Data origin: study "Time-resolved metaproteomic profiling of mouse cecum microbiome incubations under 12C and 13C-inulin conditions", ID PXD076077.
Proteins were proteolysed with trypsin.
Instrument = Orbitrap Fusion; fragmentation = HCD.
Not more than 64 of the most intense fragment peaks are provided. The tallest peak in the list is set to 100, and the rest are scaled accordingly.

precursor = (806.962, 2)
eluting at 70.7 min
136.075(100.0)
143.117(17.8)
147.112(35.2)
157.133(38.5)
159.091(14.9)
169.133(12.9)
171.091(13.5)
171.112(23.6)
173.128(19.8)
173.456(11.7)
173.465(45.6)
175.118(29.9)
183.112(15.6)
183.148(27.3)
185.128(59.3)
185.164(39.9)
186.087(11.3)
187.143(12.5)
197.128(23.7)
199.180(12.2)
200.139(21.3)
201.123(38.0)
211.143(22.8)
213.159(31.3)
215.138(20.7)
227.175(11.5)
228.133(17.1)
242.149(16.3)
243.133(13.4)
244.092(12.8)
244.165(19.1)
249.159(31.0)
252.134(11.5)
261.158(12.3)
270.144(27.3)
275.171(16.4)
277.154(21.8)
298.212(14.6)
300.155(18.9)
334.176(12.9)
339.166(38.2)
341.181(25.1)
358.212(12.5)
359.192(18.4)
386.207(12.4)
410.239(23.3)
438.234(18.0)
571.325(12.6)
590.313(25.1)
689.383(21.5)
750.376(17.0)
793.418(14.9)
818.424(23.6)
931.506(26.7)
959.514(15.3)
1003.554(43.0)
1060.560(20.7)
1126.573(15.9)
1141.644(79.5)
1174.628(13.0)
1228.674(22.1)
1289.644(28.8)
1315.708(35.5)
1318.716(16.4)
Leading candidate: LAISSPLLEVSIDGAK
Confidence: 99%
Modifications: none | Matched intensity: 33% | Cleavages seen: 10 of 15 | Order not shown by the fragments: L1-A2, P6-L7, S11-D13, G14-A15
Fragment matches: 147.112: y1; 275.171: y3; 590.313: y6; 689.383: y7; 818.424: y8; 931.506: y9; 1141.644: y11; 571.325: y11++; 1228.674: y12; 1315.708: y13; 185.128: b2; 298.212: b3; 200.139: y2-H2O; 201.123: y2-NH3; 157.133: a2; 244.092: int DGA; 359.192: int AISS